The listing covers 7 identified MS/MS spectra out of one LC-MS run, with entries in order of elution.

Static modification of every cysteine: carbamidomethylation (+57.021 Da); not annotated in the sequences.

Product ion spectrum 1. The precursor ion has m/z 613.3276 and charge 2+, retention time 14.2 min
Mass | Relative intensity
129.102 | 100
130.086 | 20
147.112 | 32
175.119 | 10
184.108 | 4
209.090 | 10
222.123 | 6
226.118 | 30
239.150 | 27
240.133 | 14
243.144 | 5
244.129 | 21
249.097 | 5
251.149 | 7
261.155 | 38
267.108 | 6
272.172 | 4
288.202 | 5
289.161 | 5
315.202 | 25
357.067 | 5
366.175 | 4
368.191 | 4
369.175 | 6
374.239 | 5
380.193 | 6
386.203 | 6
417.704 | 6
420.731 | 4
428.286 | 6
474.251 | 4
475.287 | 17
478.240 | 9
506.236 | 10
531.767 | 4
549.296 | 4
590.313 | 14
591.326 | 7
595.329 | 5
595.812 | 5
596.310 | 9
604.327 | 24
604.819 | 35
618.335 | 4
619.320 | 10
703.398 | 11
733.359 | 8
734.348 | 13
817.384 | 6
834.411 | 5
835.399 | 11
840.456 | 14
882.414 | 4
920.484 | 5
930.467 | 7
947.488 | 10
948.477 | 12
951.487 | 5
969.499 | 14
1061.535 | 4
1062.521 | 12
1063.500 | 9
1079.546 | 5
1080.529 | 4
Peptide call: QKEHLDTLNK
Reliability: near certain
Other possibilities: none
Mods: none
Molecular formula: C52H88N16O18
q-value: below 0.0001
Precursor neutral mass: 1224.641 Da
Residues whose order the peaks leave open: none
Identified fragments:
ion	m/z
y1	147.112
y2	261.155
y3	374.239
y4	475.287
y5	590.313
y6	703.398
y7	840.456
y7(2+)	420.731
y8	969.499
y9(2+)	549.296
b3	386.203
b9	1079.546
y1-H2O	129.102
y1-NH3	130.086
y2-H2O	243.144
y2-NH3	244.129
y8-H2O	951.487
b2-H2O	239.150
b2-NH3	240.133
b3-H2O	368.191
b3-NH3	369.175
b4-NH3	506.236
b5-H2O	618.335
b5-NH3	619.320
b6-H2O	733.359
b6-NH3	734.348
b7-H2O	834.411
b7-NH3	835.399
b7-H2O(2+)	417.704
b8-H2O	947.488
b8-NH3	948.477
b8-H2O(2+)	474.251
b9-H2O	1061.535
b9-NH3	1062.521
b9-NH3(2+)	531.767
precursor-H2O(2+)	604.327
precursor-NH3(2+)	604.819
internal EH-H2O	249.097
internal HL	251.149
internal EH	267.108
internal HLD	366.175
internal EHL	380.193

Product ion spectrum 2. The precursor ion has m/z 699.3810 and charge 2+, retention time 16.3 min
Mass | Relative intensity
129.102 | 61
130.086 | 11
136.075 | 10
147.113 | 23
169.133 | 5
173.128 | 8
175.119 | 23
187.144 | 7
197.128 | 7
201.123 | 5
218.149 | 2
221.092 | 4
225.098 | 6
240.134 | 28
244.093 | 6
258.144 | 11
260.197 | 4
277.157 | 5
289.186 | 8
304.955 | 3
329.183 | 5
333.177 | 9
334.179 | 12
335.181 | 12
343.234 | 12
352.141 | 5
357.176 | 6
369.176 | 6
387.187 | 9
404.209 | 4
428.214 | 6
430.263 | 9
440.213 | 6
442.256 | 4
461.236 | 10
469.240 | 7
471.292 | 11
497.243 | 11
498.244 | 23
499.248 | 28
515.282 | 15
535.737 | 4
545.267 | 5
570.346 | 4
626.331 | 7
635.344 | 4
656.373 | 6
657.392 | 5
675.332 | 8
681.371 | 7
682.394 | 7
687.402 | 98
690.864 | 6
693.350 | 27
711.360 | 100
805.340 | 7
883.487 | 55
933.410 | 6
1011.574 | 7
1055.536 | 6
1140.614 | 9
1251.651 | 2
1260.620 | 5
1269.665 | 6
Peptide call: KEEKPEVQSPVK
Reliability: near certain
Other possibilities: none
Mods: none
Molecular formula: C61H104N16O21
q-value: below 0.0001
Precursor neutral mass: 1396.747 Da
Residues whose order the peaks leave open: P5-E6, V7-Q8, P10-V11
Identified fragments:
ion	m/z
y1	147.113
y3	343.234
y4	430.263
y6	657.392
y8	883.487
y9	1011.574
y10	1140.614
y11	1269.665
b2	258.144
b3	387.187
b4	515.282
b9	1055.536
b11	1251.651
b11(2+)	626.331
y1-H2O	129.102
y1-NH3	130.086
b2-H2O	240.134
b3-H2O	369.176
precursor-NH3(2+)	690.864
internal EVQ	357.176

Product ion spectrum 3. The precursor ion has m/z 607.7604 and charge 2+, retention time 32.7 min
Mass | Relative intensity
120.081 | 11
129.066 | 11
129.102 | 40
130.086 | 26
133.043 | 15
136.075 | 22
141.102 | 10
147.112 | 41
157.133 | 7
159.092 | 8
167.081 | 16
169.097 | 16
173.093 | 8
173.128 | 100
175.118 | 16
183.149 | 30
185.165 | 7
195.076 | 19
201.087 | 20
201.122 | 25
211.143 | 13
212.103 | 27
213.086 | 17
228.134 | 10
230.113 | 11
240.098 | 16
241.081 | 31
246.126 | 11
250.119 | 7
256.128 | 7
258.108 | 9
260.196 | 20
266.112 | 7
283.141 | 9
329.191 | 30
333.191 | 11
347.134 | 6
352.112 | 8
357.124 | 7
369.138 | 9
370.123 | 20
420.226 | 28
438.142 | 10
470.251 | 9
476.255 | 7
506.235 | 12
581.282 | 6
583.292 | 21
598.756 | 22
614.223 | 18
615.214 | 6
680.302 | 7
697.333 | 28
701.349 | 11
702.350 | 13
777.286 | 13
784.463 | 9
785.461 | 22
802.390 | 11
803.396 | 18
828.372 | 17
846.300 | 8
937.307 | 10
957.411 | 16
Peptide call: QEEMNYCIK
Reliability: near certain
Other possibilities: none
Mods: only the fixed ones
Molecular formula: C50H79N13O18S2
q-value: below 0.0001
Precursor neutral mass: 1213.506 Da
Residues whose order the peaks leave open: Q1-E2
Identified fragments:
ion	m/z
y1	147.112
y2	260.196
y3	420.226
y4	583.292
y5	697.333
y6	828.372
y7	957.411
b2	258.108
y1-H2O	129.102
y1-NH3	130.086
y5-NH3	680.302
b2-H2O	240.098
b2-NH3	241.081
b3-H2O	369.138
b3-NH3	370.123
b5-H2O	614.223
b6-H2O	777.286
b7-H2O	937.307
a2	230.113
precursor-H2O(2+)	598.756
internal NYC	438.142
Imm-C(cam)	133.043
Imm-Y	136.075

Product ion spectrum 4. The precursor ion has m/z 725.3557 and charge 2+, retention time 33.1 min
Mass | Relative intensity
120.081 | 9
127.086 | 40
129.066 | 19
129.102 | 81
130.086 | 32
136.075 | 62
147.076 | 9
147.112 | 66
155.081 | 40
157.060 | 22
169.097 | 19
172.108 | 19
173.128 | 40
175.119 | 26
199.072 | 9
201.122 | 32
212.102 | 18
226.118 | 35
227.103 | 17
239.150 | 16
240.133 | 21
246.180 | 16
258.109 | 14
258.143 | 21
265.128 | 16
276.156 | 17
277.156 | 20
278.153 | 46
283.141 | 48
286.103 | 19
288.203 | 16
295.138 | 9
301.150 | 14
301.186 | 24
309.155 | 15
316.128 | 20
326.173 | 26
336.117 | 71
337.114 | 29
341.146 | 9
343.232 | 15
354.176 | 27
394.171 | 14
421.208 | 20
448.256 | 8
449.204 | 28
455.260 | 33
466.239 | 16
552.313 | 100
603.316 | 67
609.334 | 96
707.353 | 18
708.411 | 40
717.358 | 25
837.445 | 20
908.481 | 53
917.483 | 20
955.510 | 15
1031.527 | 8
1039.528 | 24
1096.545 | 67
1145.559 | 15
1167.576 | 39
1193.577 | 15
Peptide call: GPQAGMAEVGPPGPGK
Reliability: near certain
Other possibilities: none
Mods: none
Molecular formula: C62H100N18O20S
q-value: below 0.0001
Precursor neutral mass: 1448.697 Da
Residues whose order the peaks leave open: G1-P2, E8-V9, P12-G13, P14-G15
Identified fragments:
ion	m/z
y1	147.112
y3	301.186
y5	455.260
y6	552.313
y7	609.334
y9	837.445
y10	908.481
y11	1039.528
y12	1096.545
y13	1167.576
b2	155.081
b3	283.141
b4	354.176
y1-H2O	129.102
y1-NH3	130.086
b3-H2O	265.128
b5-NH3	394.171
a2	127.086
internal AG	129.066
internal GPG	212.102
internal PQ	226.118
internal GPPG	309.155

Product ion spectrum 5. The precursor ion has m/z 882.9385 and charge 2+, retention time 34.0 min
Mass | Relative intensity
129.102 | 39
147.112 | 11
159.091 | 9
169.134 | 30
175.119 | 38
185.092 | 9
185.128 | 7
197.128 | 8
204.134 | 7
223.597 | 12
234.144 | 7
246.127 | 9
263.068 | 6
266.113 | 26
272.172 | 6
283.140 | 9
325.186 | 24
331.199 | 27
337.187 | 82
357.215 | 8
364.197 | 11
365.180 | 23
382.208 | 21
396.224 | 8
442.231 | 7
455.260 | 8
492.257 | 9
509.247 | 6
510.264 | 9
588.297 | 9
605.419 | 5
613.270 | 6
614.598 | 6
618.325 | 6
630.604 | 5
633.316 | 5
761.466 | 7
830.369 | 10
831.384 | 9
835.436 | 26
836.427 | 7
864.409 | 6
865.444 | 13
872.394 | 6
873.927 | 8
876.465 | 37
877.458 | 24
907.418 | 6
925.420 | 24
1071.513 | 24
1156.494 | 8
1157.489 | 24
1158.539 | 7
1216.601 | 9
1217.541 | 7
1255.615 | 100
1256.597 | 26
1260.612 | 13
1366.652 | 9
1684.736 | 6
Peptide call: QGPVQPSPDTGLGAEPSK
Reliability: very likely
Other possibilities: none
Mods: none
Molecular formula: C75H121N21O28
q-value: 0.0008
Precursor neutral mass: 1763.862 Da
Residues whose order the peaks leave open: Q1-P3, P6-L12, G13-E15
Identified fragments:
ion	m/z
y1	147.112
y2	234.144
y3	331.199
y6	588.297
y13	1255.615
b3	283.140
b4	382.208
b5	510.264
y1-H2O	129.102
y4-H2O	442.231
y14-NH3	1366.652
b3-NH3	266.113
b4-H2O	364.197
b4-NH3	365.180
b5-H2O	492.257
b13-H2O	1216.601
precursor-H2O(2+)	873.927
internal PVQ	325.186

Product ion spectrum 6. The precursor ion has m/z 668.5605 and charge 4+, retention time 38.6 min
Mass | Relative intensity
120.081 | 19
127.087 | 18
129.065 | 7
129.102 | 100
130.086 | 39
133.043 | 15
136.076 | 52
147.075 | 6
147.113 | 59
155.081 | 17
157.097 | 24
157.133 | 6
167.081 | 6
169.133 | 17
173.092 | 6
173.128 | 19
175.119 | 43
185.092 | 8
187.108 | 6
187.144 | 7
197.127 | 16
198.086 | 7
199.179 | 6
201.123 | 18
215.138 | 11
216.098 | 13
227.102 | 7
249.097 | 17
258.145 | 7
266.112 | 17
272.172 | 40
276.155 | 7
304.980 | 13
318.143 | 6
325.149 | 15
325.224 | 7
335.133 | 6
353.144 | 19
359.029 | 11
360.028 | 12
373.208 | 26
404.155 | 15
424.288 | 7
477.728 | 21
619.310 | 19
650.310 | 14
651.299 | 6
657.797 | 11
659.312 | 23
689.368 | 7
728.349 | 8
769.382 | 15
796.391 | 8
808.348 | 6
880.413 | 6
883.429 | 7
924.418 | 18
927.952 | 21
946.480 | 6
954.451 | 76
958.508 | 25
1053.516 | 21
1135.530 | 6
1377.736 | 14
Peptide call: EGPSSSSQGPGYCPVKVPESHDLEK
Reliability: very likely
Other possibilities: none
Mods: only the fixed ones
Molecular formula: C113H175N31O42S
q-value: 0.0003
Precursor neutral mass: 2670.213 Da
Residues whose order the peaks leave open: E1-G9, P10-Y12, P14-K16, P18-E19, S20-L23
Identified fragments:
ion	m/z
y1	147.113
y2	276.155
y6	728.349
y8	954.451
y8(2+)	477.728
y9	1053.516
y12	1377.736
y12(2+)	689.368
y13(2+)	769.382
y16(2+)	927.952
y1-H2O	129.102
y1-NH3	130.086
y2-H2O	258.145
b3-H2O	266.112
b4-H2O	353.144
internal PGY	318.143
internal PVK	325.224
internal PVKV	424.288
Imm-C(cam)	133.043
Imm-Y	136.076

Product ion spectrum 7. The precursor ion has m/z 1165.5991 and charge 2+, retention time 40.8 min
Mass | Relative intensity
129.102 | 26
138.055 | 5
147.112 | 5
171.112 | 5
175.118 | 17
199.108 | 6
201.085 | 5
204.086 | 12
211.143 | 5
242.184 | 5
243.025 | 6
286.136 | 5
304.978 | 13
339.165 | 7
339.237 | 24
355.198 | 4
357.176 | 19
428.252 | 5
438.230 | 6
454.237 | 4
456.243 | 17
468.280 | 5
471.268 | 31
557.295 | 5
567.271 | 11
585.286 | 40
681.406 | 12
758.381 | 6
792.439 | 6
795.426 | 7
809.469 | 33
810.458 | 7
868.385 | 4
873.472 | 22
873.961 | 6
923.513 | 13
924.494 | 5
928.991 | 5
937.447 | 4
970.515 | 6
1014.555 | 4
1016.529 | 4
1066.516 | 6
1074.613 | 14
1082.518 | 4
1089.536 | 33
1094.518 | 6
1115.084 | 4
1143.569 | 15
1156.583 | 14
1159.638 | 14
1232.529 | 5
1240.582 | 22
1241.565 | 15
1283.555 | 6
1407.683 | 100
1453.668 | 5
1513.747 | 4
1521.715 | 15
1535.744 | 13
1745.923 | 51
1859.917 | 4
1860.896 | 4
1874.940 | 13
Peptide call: TPSAVEPLKPQEEDQPIPAQR
Reliability: near certain
Other possibilities: none
Mods: none
Molecular formula: C101H164N28O35
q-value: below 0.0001
Precursor neutral mass: 2329.184 Da
Residues whose order the peaks leave open: P7-L8, P10-E13, P16-I17, P18-Q20
Identified fragments:
ion	m/z
y1	175.118
y4	471.268
y6	681.406
y7	809.469
y8	924.494
y12	1407.683
y15	1745.923
y15(2+)	873.472
y16	1874.940
y20(2+)	1115.084
b2	199.108
b3	286.136
b4	357.176
b5	456.243
b6	585.286
b8	795.426
b9	923.513
b14	1521.715
b17	1859.917
y4-NH3	454.237
y7-NH3	792.439
y16-H2O(2+)	928.991
b4-H2O	339.165
b5-H2O	438.230
b6-H2O	567.271
a2	171.112
a5	428.252
a6	557.295
precursor-H2O(2+)	1156.583
internal PL	211.143
internal LK	242.184
internal PLK	339.237
internal PSAV	355.198
internal EPLK	468.280

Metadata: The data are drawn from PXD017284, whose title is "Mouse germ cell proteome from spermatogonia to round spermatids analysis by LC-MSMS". The sample was sourced from Mus musculus. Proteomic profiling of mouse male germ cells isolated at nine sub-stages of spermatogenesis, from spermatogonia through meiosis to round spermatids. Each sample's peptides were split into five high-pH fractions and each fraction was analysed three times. Recorded for this sample: material: male germ cells; time: round spermatids; fraction: fraction 1. Digestion protease: trypsin. Instrument and fragmentation method: Q Exactive HF, HCD.